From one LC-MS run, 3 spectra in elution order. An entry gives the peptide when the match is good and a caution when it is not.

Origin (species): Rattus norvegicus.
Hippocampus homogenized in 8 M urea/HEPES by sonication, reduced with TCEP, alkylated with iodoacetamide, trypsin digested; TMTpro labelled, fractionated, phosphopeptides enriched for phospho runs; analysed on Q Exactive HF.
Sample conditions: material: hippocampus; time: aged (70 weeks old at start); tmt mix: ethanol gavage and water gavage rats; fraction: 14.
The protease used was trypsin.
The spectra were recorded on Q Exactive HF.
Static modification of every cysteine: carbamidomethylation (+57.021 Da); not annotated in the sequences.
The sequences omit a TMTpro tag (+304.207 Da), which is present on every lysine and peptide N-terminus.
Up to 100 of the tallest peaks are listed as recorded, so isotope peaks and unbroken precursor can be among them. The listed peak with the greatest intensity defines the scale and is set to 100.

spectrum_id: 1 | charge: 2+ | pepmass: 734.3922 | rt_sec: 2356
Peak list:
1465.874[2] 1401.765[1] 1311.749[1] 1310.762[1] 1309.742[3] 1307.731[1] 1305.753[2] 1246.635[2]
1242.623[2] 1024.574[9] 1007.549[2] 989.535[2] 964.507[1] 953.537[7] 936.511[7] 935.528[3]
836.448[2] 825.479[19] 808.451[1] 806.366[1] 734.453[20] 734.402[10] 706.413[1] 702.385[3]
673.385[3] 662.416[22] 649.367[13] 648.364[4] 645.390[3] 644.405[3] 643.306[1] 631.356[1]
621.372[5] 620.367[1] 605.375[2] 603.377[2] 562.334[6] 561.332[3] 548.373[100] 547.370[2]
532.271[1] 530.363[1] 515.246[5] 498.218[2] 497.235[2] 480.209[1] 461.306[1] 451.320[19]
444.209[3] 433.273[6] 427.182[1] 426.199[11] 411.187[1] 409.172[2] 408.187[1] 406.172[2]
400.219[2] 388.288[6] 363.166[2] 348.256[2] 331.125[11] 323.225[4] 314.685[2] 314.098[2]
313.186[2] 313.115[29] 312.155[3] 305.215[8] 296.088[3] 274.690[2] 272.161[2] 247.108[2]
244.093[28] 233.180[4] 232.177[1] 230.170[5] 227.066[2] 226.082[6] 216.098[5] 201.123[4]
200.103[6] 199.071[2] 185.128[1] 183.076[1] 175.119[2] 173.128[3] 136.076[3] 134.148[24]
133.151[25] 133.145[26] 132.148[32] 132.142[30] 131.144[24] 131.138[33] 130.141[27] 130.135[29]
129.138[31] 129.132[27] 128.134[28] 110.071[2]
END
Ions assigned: none
Candidate sequences: unknown

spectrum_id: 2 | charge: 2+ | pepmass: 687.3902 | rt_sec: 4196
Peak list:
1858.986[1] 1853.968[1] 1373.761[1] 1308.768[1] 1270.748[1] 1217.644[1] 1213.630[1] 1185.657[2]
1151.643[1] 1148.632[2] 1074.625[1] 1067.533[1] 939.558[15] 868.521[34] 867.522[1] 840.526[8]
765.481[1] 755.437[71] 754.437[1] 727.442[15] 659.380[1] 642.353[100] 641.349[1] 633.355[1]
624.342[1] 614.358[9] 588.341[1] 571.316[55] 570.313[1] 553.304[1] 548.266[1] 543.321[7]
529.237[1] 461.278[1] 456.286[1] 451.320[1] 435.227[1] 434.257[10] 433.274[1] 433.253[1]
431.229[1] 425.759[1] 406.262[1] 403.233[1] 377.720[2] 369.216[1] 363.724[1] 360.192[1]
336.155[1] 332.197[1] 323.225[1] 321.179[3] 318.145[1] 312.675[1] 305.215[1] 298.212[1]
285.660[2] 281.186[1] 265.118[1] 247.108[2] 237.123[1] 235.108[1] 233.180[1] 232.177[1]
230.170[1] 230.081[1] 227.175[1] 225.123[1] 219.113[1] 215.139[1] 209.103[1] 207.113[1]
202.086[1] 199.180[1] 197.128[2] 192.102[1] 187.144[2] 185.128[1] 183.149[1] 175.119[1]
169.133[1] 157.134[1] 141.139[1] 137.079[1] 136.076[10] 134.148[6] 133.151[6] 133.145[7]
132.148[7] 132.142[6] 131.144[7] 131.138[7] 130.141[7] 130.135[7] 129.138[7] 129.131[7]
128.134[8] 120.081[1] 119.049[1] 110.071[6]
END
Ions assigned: none
Candidate sequences: none found

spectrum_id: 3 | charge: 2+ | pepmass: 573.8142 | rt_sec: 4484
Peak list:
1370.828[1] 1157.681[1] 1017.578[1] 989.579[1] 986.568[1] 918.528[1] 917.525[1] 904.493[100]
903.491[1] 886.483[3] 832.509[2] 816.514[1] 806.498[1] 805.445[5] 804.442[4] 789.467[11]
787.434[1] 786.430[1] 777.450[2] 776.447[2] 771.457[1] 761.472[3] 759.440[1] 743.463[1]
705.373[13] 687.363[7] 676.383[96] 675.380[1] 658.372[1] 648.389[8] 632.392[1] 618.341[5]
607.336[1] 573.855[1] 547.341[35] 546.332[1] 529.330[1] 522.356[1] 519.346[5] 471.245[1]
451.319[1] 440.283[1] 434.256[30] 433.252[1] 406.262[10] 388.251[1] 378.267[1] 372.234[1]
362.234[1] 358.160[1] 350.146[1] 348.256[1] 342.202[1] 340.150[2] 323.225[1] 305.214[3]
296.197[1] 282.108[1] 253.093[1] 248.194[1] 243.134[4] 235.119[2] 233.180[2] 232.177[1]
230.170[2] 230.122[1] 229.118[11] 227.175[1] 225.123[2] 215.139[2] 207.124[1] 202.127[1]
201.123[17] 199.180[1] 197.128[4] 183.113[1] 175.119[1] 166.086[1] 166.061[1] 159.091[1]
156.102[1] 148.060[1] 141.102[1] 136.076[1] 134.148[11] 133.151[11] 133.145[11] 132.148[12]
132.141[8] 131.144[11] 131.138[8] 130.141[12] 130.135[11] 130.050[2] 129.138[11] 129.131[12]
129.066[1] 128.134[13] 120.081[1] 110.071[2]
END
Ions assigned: none
Candidate sequences: no peptide assigned